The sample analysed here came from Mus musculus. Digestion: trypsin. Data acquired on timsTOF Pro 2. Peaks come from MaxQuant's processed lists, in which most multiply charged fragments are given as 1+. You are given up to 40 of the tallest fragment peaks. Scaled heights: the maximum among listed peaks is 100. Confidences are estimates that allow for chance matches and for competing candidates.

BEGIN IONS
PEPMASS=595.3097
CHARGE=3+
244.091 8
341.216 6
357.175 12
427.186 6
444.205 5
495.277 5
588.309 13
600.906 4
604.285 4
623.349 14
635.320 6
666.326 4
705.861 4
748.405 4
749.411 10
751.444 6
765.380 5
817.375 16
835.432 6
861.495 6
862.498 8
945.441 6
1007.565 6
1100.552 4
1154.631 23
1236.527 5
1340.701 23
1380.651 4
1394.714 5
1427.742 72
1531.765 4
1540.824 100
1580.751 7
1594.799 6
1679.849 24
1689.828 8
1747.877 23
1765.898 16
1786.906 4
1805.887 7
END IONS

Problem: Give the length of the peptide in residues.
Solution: 15 residues long.

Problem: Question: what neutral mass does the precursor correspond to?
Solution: First m/z − 1.00728, then × 3: 1782.907 Da.

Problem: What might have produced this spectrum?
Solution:
1. NELAWYQQKPGQPPK, probability 0.99

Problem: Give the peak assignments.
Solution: 341.22 is y3+; 623.35 is y6+; 751.44 is y7+; 1007.57 is y9+; 1427.74 is y12+; 1540.82 is y13+; 835.43 is y14++; 244.09 is b2+; 357.18 is b3+; 705.86 is y12-NH3++